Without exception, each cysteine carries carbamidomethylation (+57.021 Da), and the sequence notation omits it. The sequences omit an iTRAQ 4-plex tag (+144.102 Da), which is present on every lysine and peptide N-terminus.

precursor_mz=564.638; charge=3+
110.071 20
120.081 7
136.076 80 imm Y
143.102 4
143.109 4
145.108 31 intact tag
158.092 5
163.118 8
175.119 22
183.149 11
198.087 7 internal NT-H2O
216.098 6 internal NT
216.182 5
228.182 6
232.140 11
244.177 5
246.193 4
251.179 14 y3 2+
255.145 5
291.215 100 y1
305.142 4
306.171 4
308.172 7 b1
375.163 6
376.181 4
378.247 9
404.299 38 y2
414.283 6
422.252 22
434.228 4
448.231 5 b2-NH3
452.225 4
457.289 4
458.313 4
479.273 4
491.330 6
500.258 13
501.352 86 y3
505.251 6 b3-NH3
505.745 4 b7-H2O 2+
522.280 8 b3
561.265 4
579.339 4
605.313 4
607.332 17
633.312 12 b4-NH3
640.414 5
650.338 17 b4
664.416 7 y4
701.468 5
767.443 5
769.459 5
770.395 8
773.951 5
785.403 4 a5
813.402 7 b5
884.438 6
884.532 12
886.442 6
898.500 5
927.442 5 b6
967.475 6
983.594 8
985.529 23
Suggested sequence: YR[+0.9840]GQYNTYPIK
Match probability: 90%
Alternative assignments: none
Molecular formula: C73[13C]6H118N18[15N]2O21
Explained intensity: 57%
Cleavages seen: 9 of 10
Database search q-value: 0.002

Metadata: Taxon: Mus musculus. Sample conditions: material: sperm; itraq mix: Cmtm4 knockout and wild type. The sample was digested using trypsin. The peptides were measured on Q Exactive.